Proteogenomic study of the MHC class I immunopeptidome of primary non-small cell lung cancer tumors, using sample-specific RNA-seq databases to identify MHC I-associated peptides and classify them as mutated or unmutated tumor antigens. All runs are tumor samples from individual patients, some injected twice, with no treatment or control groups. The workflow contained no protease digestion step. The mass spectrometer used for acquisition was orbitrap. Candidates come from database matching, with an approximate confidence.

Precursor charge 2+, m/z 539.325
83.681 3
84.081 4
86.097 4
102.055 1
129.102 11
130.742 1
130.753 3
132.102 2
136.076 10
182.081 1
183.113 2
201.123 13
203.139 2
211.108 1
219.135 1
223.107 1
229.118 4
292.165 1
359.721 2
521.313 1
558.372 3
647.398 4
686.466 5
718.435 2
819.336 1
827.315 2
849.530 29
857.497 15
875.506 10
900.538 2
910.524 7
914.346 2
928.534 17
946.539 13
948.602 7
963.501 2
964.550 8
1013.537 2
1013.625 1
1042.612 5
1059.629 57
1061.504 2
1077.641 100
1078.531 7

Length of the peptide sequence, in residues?
9 residues in total.

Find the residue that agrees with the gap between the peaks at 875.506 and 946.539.
The residue matching the gap of 71.033 is alanine (A), residue mass 71.037.

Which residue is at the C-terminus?
L/I, that is, leucine or isoleucine.

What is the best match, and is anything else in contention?
1. EVYKRAKAL: 99%

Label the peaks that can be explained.
1077.64 [p] | 849.53 [y7] | 928.53 [b8-H2O] | 857.50 [b7-H2O] | 946.54 [b8] | 201.12 [a2] | 875.51 [b7] | 136.08 [imm(Y)] | 948.60 [y8] | 686.47 [y6] | 84.08 [imm(K-NH3)] | 86.10 [imm(L/I)] | 229.12 [b2] | 558.37 [y5] | 203.14 [y2] | 132.10 [y1] | 211.11 [b2-H2O] | 102.06 [a1]

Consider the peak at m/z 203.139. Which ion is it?
The peak at m/z 203.139 belongs to y2, i.e. the last 2 residues (AL), charge 1+.